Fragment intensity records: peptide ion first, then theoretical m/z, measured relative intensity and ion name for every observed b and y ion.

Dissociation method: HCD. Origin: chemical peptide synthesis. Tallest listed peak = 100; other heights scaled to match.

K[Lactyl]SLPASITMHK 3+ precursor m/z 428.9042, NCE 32
BEGIN PEAKS
147.113|76% <y1>
201.123|100% <b3^2+>
258.634|15% <y4^2+>
284.172|64% <y2>
285.168|17% <b5^2+>
288.155|35% <b2>
328.684|16% <b6^2+>
358.692|19% <y6^2+>
415.212|22% <y3>
435.750|13% <b8^2+>
442.737|48% <y8^2+>
498.292|10% <b4>
516.260|93% <y4>
542.795|2% <y10^2+>
569.329|45% <b5>
629.344|45% <y5>
656.361|21% <b6>
716.376|51% <y6>
769.445|6% <b7>
787.413|21% <y7>
870.493|1% <b8>
884.466|20% <y8>
END PEAKS

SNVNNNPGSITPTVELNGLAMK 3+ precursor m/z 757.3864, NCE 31
BEGIN PEAKS
147.113|62% <y1>
202.082|100% <b2>
278.153|10% <y2>
301.151|26% <b3>
317.173|3% <y6^2+>
349.190|22% <y3>
415.194|19% <b4>
438.236|15% <y8^2+>
462.274|4% <y4>
519.296|11% <y5>
529.237|21% <b5>
538.294|19% <y10^2+>
586.821|71% <y11^2+>
633.339|30% <y6>
637.345|25% <y12^2+>
643.279|51% <b6>
746.423|25% <y7>
797.354|10% <b8>
814.440|9% <y16^2+>
875.466|55% <y8>
884.386|6% <b9>
928.483|3% <y18^2+>
974.534|42% <y9>
997.470|8% <b10>
1075.582|27% <y10>
1172.634|96% <y11>
1273.682|3% <y12>
1386.766|4% <y13>
1530.820|3% <y15>
END PEAKS

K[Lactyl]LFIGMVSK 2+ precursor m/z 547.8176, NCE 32
BEGIN PEAKS
147.113|34% <y1>
234.145|40% <y2>
314.207|39% <b2>
333.213|22% <y3>
461.276|28% <b3>
464.254|5% <y4>
521.275|44% <y5>
574.360|1% <b4>
631.381|4% <b5>
634.359|39% <y6>
762.422|4% <b6>
781.428|100% <y7>
894.512|21% <y8>
END PEAKS

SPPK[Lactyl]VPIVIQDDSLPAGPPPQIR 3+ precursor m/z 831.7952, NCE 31
BEGIN PEAKS
175.119|65% <y1>
185.092|7% <b2>
257.161|2% <y4^2+>
282.145|2% <b3>
288.203|5% <y2>
339.695|4% <b6^2+>
354.214|19% <y6^2+>
382.724|10% <y7^2+>
396.237|6% <b7^2+>
416.262|11% <y3>
418.243|4% <y8^2+>
445.771|5% <b8^2+>
466.769|44% <y9^2+>
482.261|9% <b4>
502.313|11% <b9^2+>
513.314|7% <y4>
523.311|9% <y10^2+>
581.329|54% <b5>
610.367|11% <y5>
623.856|4% <b11^2+>
681.369|2% <b12^2+>
707.420|46% <y6>
745.884|3% <y14^2+>
764.441|38% <y7>
791.466|15% <b7>
835.478|25% <y8>
890.535|18% <b8>
893.983|3% <b17^2+>
932.531|100% <y9>
1003.619|14% <b9>
1131.677|3% <b10>
1490.760|7% <y14>
END PEAKS